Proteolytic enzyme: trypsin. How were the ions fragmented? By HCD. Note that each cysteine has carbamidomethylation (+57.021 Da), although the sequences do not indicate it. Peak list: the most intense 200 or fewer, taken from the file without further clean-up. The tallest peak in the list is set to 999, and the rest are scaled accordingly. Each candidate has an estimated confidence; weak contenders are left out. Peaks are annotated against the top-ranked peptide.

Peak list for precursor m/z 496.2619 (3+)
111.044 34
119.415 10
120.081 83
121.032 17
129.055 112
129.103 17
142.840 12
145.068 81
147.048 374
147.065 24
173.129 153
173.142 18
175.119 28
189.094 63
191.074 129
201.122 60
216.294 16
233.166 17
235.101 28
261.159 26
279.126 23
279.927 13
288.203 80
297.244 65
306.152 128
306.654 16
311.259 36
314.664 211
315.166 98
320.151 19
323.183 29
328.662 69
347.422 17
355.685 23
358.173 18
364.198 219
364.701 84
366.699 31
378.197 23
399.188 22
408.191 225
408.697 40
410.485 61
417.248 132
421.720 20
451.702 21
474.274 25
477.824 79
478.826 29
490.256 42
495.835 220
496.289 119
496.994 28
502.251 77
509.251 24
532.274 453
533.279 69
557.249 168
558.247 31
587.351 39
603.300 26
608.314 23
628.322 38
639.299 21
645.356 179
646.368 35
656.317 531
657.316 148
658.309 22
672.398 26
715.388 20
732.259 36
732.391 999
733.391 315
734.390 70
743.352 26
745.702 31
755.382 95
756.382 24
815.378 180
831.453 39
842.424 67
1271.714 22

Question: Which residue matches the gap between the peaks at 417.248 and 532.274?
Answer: Gap of 115.026 observed, consistent with residue mass 115.027 for aspartate (D).

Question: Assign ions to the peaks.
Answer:
175.119,y1 +R
288.203,y2 +L
417.248,y3 +E
532.274,y4 +D
645.356,y5 +L
323.183,y5^2
732.391,y6 +S
366.699,y6^2
831.453,y7 +V
557.249,b5
279.126,b5^2
656.317,b6 +V
328.662,b6^2
755.382,b7 +V
378.197,b7^2
842.424,b8 +S
628.322,y5-NH3
314.664,y5-NH3^2
639.299,b6-NH3
320.151,b6-NH3^2
490.256,precursor-H2O^3
173.129,SL-CO internal
201.122,SL internal
120.081,immonium F
315.166,y5-NH3^2 isotope
533.279,y4 isotope
558.247,b5 isotope
657.316,b6 isotope
733.391,y6 isotope
734.390,y6 2nd isotope
756.382,b7 isotope

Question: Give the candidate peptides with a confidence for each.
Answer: FSHGQVVSLDELR [very strong, 99%]

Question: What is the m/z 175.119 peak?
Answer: m/z 175.119: y1, the last residue (R), charge 1+.